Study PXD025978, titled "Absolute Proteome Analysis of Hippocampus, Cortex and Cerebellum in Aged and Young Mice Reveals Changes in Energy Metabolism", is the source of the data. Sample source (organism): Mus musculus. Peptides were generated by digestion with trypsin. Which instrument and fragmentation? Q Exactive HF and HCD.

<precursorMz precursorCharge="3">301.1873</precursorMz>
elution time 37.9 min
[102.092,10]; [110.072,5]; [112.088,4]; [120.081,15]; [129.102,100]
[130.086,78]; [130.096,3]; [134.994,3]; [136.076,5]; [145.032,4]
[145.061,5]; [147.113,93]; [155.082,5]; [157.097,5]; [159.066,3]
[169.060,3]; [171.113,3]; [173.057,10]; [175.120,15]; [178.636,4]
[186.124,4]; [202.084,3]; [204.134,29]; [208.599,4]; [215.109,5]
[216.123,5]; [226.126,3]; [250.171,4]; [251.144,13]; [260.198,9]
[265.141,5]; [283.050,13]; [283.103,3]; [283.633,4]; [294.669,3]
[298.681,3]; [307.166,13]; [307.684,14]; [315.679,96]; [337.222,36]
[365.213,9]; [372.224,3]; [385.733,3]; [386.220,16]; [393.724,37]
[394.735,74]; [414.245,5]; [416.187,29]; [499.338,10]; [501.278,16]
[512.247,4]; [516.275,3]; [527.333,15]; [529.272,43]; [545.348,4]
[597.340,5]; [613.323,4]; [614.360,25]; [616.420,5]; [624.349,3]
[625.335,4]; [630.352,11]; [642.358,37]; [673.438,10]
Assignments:
  147.113 y1+
  260.198 y2+
  616.420 y5+
  673.438 y6+
  337.222 y6++
  394.735 y7++
  529.272 b5+
  265.141 b5++
  642.358 b6+
  129.102 y1-H2O+
  130.086 y1-NH3+
  385.733 y7-H2O++
  386.220 y7-NH3++
  512.247 b5-NH3+
  624.349 b6-H2O+
  625.335 b6-NH3+
  501.278 a5+
  614.360 a6+
  145.061 internal GS
  173.057 internal DG
  414.245 internal GSRL
  416.187 internal DGSR
  112.088 Imm-R-NH3
Sequence: LDGSRLIK
Posterior probability: 60%
Other contenders: REKDLLK, probability 40%
More than one sequence is compatible with the scan.